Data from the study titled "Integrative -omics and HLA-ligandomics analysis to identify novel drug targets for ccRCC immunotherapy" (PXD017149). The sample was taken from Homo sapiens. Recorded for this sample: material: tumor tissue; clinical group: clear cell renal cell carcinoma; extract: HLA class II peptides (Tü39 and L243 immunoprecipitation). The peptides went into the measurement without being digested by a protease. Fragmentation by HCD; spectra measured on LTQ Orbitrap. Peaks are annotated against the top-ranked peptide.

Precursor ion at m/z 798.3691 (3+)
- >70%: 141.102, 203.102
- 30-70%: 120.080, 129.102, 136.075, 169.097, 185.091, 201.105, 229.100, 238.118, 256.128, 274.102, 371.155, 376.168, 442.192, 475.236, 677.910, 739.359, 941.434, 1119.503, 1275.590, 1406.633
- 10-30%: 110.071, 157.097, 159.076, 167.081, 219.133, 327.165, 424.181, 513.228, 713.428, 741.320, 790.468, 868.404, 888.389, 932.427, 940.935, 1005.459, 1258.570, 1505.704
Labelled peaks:
* 110.071 = imm(H)
* 120.080 = imm(F)
* 129.102 = internal-GV-CO
* 136.075 = imm(Y)
* 141.102 = a2
* 157.097 = internal-GV
* 159.076 = internal-SA
* 167.081 = internal-PS-H2O
* 169.097 = b2
* 185.091 = internal-PS
* 201.105 = internal-PM-CO
* 219.133 = y2
* 229.100 = internal-PM
* 238.118 = b3-H2O
* 256.128 = b3
* 274.102 = internal-SAD
* 327.165 = b4
* 371.155 = internal-PSAD
* 376.168 = internal-PMF
* 424.181 = b5-H2O
* 442.192 = b5
* 475.236 = internal-PMFV
* 513.228 = b6
* 739.359 = y6
* 741.320 = b8
* 868.404 = y7
* 888.389 = b9
* 932.427 = y16-NH3++
* 940.935 = y16++
* 941.434 = y16++ 13C
* 1005.459 = y8
* 1119.503 = y9
* 1258.570 = y11-NH3
* 1275.590 = y11
* 1406.633 = y12
* 1505.704 = y13
Best hit: APSADAPMFVMGVNHEKYDNSL (high)
Mass error: +1.1 ppm
Bond coverage: 14 of 21
Source protein: Glyceraldehyde-3-phosphate dehydrogenase (GAPDH, P04406)
Organism: Homo sapiens
Precursor neutral mass: 2392.085 Da
Order not shown by the fragments: A1-P2, P7-M8, G12-V13, K17-N20, S21-L22